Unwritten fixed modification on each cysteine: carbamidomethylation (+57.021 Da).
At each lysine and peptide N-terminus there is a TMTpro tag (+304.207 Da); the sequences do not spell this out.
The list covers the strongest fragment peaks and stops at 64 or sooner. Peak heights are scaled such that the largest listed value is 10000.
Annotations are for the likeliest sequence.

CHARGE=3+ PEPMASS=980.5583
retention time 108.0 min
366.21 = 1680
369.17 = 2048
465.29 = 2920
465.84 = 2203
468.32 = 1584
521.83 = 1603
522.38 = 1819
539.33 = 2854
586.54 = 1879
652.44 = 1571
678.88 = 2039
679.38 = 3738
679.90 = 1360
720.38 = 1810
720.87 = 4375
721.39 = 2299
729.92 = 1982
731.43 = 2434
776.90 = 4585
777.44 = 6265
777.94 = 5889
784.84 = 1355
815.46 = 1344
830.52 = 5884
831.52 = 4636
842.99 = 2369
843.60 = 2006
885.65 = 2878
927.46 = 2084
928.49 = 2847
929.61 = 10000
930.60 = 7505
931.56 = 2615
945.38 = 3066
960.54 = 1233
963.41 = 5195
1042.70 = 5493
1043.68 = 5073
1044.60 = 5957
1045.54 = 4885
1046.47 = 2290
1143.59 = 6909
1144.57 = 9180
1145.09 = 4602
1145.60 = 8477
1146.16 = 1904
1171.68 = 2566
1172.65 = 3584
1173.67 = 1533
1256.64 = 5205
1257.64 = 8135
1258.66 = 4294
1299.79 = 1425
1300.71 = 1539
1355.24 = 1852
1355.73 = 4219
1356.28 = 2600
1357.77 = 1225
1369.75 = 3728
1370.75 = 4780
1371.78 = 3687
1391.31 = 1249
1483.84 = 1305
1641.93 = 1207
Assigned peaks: 366.21 -> b4 2+, 369.17 -> y3, 465.29 -> y8 2+ or b6 2+, 468.32 -> y4, 521.83 -> b7 2+, 539.33 -> y5, 586.54 -> b8 2+, 652.44 -> y6, 678.88 -> b10 2+, 731.43 -> b4, 776.90 -> b12-H2O 2+, 815.46 -> y7, 830.52 -> b5, 842.99 -> b13 2+, 929.61 -> b6 or y8, 1042.70 -> b7, 1044.60 -> y9, 1045.54 -> y9 13C, 1143.59 -> y10, 1144.57 -> b18 2+, 1171.68 -> b8, 1256.64 -> y11, 1299.79 -> b9, 1355.24 -> b22 2+, 1369.75 -> y12
Sequences that fit:
1. VQQAVVIEQGTLLIVDNYLAVHGR (confidence 99%)
Molecular formula: C126[13C]7H220N34[15N]2O38
Precursor mass error: -1.2 ppm
Bonds covered: 16 of 23
Protein: Oxygenase (Secreted protein) (KY5_0486c, A0A291Q1Y9)
Residues: 277-300
Order not shown by the fragments: V1-A4, V6-I7, T11-L12, D16-N17, G23-R24

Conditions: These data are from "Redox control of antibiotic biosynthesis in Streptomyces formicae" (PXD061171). organism=Streptomyces formicae. Recorded for this sample: material: whole-cell biomass; medium: SFM agar; time: 5 days growth. The peptides come from proteins digested with trypsin. Acquisition: CID on Orbitrap Eclipse. Fragment masses are of low resolution, good to about 0.5 m/z.